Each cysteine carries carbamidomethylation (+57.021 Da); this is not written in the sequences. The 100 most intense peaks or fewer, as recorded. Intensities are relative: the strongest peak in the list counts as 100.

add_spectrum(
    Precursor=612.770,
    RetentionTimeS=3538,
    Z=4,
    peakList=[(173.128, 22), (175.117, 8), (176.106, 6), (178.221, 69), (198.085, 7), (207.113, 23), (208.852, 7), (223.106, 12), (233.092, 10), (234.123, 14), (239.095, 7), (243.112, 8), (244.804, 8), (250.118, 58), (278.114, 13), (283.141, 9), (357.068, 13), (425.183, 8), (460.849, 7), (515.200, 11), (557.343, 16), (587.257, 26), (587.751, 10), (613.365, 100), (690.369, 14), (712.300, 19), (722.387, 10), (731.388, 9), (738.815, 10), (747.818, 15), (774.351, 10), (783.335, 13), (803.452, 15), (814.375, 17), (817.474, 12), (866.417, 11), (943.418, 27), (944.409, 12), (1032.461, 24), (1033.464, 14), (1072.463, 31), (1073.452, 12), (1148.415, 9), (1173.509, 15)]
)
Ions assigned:
ion	m/z
y7	814.375
y8 +E	943.418
y9 +E	1072.463
y10 +T	1173.509
y10 2+	587.257
y12 2+ +SY	712.300
y13 2+ +A	747.818
y14 2+ +A	783.335
b2 +NY	278.114
b3 +F	425.183
y13-H2O 2+	738.815
y14-H2O 2+	774.351
a2	250.118
Best hit: NYFTDK(gg)AASYTEEDENHTAK
Certainty: probable
Modified residues: a diglycine remnant of ubiquitin on K6; Formula: C104H150N28O41; Theoretical neutral mass: 2447.0513 Da; Bonds covered: 9 of 19; From protein: Desmoglein-2 (DSG2, Q14126); Residues: 774-793

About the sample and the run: Source organism: Homo sapiens. Recorded for this sample: strain: HEK293T; material: cells; genotype: mysterin ATPase mutant (K2426A/K2775A) overexpression; extract: K-ε-GG ubiquitin remnant peptide enrichment. Digestion was done with trypsin. Tandem mass spectra were obtained on Orbitrap Fusion Lumos by means of HCD fragmentation.